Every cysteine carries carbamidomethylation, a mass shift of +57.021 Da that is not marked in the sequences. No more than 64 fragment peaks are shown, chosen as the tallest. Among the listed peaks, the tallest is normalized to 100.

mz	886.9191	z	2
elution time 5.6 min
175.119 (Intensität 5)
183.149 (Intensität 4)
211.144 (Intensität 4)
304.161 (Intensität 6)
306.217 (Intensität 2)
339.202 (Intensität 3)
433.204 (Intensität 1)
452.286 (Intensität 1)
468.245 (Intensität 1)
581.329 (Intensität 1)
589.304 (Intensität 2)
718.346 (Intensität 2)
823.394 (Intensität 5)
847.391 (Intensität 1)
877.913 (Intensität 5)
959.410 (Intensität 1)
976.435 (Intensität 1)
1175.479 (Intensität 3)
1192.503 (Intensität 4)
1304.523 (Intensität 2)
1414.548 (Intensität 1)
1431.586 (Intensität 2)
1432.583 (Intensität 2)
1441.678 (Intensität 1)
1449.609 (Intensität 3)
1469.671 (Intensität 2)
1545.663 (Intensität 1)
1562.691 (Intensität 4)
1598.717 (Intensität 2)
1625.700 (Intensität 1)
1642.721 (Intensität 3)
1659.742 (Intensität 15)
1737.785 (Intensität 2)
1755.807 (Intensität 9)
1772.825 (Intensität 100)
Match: LPLQESEEEEREER
ID confidence: 99%
Modifications: none | Monoisotopic mass: 1771.8224 Da | Mass error: +0.7 ppm | Explained intensity: 91% | Bond coverage: 12 of 13 | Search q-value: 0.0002 | Neutral mass: 1771.824 Da | Order taken from the database: S6-E7
Labelled peaks: 175.119 is y1 | 304.161 is y2 | 433.204 is y3 | 589.304 is y4 | 718.346 is y5 | 847.391 is y6 | 976.435 is y7 | 1192.503 is y9 | 1449.609 is y11 | 1562.691 is y12 | 1659.742 is y13 | 211.144 is b2 | 452.286 is b4 | 581.329 is b5 | 1469.671 is b12 | 1598.717 is b13 | 959.410 is y7-17 | 1175.479 is y9-17 | 1304.523 is y10-17 | 1431.586 is y11-18 | 1432.583 is y11-17 | 1545.663 is y12-17 | 1642.721 is y13-17 | 306.217 is b3-18 | 183.149 is a2 | 1441.678 is a12 | 877.913 is prec-18^2 | 1772.825 is prec | 339.202 is PLQ internal | 468.245 is PLQE internal

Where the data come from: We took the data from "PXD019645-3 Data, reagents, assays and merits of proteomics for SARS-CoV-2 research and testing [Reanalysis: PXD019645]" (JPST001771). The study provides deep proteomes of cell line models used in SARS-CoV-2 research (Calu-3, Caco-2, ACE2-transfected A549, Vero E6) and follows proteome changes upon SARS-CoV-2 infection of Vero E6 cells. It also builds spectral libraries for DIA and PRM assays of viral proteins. Cell lysates digested, peptides fractionated into many fractions (possibly stable isotope labelled), analysed by LC-MS/MS on an Orbitrap Fusion Lumos; reanalysed with MaxQuant. Sample details: material: cells. The digest was prepared with trypsin. The instrument was Orbitrap Fusion Lumos.